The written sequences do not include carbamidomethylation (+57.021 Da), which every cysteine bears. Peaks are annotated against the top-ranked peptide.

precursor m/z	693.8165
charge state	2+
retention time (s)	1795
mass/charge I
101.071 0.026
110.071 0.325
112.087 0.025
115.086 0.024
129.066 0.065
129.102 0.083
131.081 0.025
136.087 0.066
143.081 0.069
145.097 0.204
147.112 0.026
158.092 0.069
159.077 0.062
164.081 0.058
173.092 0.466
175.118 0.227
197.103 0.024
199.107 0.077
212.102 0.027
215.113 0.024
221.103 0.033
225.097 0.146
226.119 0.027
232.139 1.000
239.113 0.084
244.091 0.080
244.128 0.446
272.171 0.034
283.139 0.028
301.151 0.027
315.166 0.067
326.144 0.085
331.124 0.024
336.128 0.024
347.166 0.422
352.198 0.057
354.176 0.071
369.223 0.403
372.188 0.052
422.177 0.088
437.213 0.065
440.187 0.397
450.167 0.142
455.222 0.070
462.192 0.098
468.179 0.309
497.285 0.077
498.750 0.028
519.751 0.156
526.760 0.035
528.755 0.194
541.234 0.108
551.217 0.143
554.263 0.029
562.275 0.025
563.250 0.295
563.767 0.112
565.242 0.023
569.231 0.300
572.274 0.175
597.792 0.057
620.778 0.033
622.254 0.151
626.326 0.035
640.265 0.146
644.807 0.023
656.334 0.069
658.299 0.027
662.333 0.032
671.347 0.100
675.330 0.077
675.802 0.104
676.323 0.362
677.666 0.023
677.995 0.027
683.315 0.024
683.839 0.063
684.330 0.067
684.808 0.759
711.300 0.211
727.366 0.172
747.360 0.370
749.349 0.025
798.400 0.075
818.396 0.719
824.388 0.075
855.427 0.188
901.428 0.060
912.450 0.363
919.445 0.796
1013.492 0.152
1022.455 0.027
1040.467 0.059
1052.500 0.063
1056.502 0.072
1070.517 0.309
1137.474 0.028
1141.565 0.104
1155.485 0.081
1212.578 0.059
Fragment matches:
ion	m/z
y1 +R	175.118
y2 +G	232.139
y3 +D	347.166
y4 +D	462.192
y6 +LT	676.323
y7 +A	747.360
y8 +A	818.396
y9 +T	919.445
y10 +H	1056.502
y10++	528.755
y11++ +S	572.274
y13++ +GD	658.299
b2 +AG	129.066
b3 +D	244.091
b4 +S	331.124
b5 +H	468.179
b6 +T	569.231
b7 +A	640.265
b8 +A	711.300
b9 +L	824.388
b11 +TD	1040.467
b12 +D	1155.485
y1-NH3	158.092
y2-NH3	215.113
y9-H2O	901.428
y10-H2O++	519.751
y12-H2O++	620.778
b5-H2O	450.167
b6-H2O	551.217
b7-H2O	622.254
b11-H2O	1022.455
b12-H2O	1137.474
a2	101.071
a5	440.187
a6	541.234
precursor-H2O++	684.808
internal-AA-CO	115.086
internal-AA	143.081
internal-SH-CO	197.103
internal-HT-H2O	221.103
internal-SH	225.097
internal-HT	239.113
internal-SHT	326.144
imm(H)	110.071
imm(R-NH3)	112.087
Putative peptide: AGDSHTAALTDDGR - 99%
Modified residues: none; Calculated mass: 1385.6171 Da; Precursor error: +0.9 ppm; Cleavages seen: 13 of 13; Source protein: Regulator of chromosome condensation (RCC1, P18754); Protein's organism: Homo sapiens; Precursor neutral mass: 1385.618 Da; Order not fixed by the main ion series: none
Another precursor seems to contribute: TAAAGTGGATEQPPR/2 at m/z 692.84, with b2 173.092, b3 244.128, y2 272.171, b4 315.166, y3 369.223, b5 372.188, y5 626.326, y6 727.366, y8 855.427, y9 912.450, y10 1013.492, y11 1070.517

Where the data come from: The sample was obtained from Homo sapiens. Recorded for this sample: strain: K562; treatment: none (nuclear proteome); extract: nuclear extract, FASP digest; method: label-free, UPS2 spike-in. For these spectra the fragmentation method was HCD.